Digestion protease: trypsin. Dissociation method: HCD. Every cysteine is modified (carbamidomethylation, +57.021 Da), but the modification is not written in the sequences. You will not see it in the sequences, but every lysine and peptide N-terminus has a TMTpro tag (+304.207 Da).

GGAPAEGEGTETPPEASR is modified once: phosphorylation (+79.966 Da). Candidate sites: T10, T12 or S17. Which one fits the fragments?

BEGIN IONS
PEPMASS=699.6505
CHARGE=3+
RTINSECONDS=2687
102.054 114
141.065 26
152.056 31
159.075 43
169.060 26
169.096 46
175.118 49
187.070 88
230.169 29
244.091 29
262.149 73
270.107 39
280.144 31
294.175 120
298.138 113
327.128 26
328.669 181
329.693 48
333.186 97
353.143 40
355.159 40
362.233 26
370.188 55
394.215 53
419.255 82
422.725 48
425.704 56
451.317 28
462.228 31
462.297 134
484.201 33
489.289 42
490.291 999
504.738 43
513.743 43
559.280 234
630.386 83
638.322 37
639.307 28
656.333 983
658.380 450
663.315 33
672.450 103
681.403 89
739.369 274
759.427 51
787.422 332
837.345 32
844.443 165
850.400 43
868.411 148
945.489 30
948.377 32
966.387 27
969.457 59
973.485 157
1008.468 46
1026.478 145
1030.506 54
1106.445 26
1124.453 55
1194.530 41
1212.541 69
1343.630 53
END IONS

Modified at T12: GGAPAEGEGTET[+79.9663]PPEASR. Localization to T12 is in line with y7 at 837.345 and y8 at 966.387; localization to T10 is not. The site that agrees with y6 2+ at 328.669, y5 at 559.280 and y6 at 656.333 is T12 and not S17.

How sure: very strong
Fragment assignments:
ion	m/z
immonium E	102.054
int(GT-H2O)	141.065
int(GT)	159.075
int(EG-H2O)	169.060
int(AP)	169.096
y1	175.118
int(EG)	187.070
int(GEG)	244.091
y2	262.149
y5 2+	280.144
int(PAE)	298.138
y6 2+	328.669
y3	333.186
int(PAEG)	355.159
b1	362.233
y7-H3PO4 2+	370.188
b2	419.255
y4	462.228
a3	462.297
int(PAEGE)	484.201
b3	490.291
y10-H3PO4 2+	513.743
y5	559.280
a5	630.386
y6-H2O	638.322
y6-NH3	639.307
y6	656.333
b5	658.380
y7-H3PO4	739.369
a6	759.427
b6	787.422
y7	837.345
b7	844.443
y8-H3PO4	868.411
a8	945.489
y8-H2O	948.377
y8	966.387
y9-H3PO4	969.457
b8	973.485
y10-H3PO4	1026.478
b9	1030.506
y10-H2O	1106.445
y10	1124.453
y12-H3PO4	1212.541
b12-H3PO4	1343.630